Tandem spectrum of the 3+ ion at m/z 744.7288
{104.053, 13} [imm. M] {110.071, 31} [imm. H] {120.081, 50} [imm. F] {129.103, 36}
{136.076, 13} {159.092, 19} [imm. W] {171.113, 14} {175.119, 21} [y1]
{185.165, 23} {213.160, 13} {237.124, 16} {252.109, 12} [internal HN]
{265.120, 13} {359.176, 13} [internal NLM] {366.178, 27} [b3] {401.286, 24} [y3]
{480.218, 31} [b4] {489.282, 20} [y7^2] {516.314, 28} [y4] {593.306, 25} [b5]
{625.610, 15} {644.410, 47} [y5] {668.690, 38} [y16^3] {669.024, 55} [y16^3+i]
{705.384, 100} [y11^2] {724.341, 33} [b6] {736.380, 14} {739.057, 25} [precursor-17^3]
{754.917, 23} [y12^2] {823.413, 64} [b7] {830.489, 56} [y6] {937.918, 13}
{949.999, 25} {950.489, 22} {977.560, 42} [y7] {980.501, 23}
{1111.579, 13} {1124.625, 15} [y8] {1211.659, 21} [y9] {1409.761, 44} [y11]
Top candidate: LDHNLMVPTSFFWKDLLR (confident)
Formula: C105H158N26O26S | Theoretical neutral mass: 2231.1561 Da | Error: +3.8 ppm | Cleavages seen: 14 of 17 | Protein match: Peptidase S10 serine carboxypeptidase (Celly_3262, F0RF63) | Protein positions: 319-336 | Neutral mass: 2231.165 Da | Stretches of unproven order: L1-D2, P8-T9

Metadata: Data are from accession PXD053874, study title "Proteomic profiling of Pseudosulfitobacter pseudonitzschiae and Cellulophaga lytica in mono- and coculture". Species listed for the study: Cellulophaga lytica and Pseudosulfitobacter pseudonitzschiae. Sample details: material: cells from agar colonies; medium: RMAR agar (1.2% agar). The enzyme used for digestion was trypsin. Run on Orbitrap Exploris 480, fragmented with HCD.